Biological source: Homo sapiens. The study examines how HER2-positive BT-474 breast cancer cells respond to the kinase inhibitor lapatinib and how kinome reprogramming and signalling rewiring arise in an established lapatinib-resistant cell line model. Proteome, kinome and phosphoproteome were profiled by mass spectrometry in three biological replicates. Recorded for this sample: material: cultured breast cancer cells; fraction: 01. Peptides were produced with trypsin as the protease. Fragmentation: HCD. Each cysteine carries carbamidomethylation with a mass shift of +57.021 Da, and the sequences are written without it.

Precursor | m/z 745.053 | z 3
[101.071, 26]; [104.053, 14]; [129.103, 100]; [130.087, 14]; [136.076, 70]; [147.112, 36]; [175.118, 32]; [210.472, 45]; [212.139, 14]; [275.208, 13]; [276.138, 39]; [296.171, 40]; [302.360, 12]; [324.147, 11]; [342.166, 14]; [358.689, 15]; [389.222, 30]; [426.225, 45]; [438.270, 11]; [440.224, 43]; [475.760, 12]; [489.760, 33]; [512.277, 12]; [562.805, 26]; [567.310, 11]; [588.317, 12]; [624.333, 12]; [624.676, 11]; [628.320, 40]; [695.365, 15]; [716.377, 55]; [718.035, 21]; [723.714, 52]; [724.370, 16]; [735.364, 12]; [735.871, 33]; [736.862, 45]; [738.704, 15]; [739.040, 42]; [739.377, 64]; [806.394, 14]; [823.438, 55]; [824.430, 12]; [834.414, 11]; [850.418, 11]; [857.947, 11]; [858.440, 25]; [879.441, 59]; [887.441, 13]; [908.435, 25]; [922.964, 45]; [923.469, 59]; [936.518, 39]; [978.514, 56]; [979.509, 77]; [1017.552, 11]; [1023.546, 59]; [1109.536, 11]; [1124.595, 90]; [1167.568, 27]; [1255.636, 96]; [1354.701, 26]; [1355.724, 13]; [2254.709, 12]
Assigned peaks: 147.112 y1 +K | 275.208 y2 +K | 438.270 y3 +Y | 567.310 y4 +E | 695.365 y5 +Q | 823.438 y6 +Q | 936.518 y7 +L | 1023.546 y8 +S | 512.277 y8++ | 1124.595 y9 +T | 562.805 y9++ | 1255.636 y10 +M | 628.320 y10++ | 1354.701 y11 +V | 887.441 y14++ +QQY | 922.964 y15++ +A | 979.509 y16++ +L | 276.138 b2 +M(ox)K | 389.222 b3 +L | 588.317 b5 +AQ | 716.377 b6 +Q | 358.689 b6++ | 879.441 b7 +Y | 440.224 b7++ | 978.514 b8 +V | 489.760 b8++ | 1109.536 b9 +M | 129.103 y1-H2O | 130.087 y1-NH3 | 806.394 y6-NH3 | 212.139 b2-CH4SO | 723.714 precursor-CH4SO+++ | 739.040 precursor-H2O+++ | 739.377 precursor-NH3+++ | 101.071 imm Q | 104.053 imm M | 136.076 imm Y | 923.469 y15++ isotope
Peptide: M(ox)KLAQQYVMTSLQQEYKK
ID confidence: firm, 99%
Competing matches: none in contention
Modifications: oxidation on M1; Chemical formula: C98H161N25O30S2; Calculated monoisotopic mass: 2232.1283 Da; Bond coverage: 16 of 17; Protein match: Focal adhesion kinase 1 (PTK2, Q05397); Residues: 1001-1018; Organism: Homo sapiens; Neutral mass: 2232.137 Da